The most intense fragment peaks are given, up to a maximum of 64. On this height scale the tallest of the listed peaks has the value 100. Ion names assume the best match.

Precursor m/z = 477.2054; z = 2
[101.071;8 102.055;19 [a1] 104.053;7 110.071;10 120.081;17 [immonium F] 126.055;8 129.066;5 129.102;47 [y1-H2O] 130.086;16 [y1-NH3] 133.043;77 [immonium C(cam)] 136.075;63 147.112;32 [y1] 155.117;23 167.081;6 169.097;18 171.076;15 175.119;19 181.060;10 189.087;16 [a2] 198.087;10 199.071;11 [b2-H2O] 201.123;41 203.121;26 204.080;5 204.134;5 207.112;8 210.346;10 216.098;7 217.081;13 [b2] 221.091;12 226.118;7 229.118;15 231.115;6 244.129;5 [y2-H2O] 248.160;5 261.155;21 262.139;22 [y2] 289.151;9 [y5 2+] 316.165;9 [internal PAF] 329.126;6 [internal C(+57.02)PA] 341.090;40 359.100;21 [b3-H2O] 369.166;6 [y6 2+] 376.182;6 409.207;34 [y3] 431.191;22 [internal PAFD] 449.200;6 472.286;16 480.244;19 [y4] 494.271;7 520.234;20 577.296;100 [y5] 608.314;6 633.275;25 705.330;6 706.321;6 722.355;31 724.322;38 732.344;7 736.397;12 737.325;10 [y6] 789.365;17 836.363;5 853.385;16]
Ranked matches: {"ESC(+57.02)PAFDK": "99%"}
Chemical formula: C40H60N10O15S | Calculated mass: 952.3960 Da | Precursor error: +0.2 ppm | Share of listed intensity explained: 45% | Cleavages seen: 6 of 7 | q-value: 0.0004 | From protein: heme oxygenase (biliverdin-producing) (LOC116298139, A0A6P8I4I4) | Residues: 96-103 | Order not shown by the fragments: E1-S2

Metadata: In terms of species, the sample is from Actinia fragacea. Cleavage enzyme: trypsin. The data come from Q Exactive HF.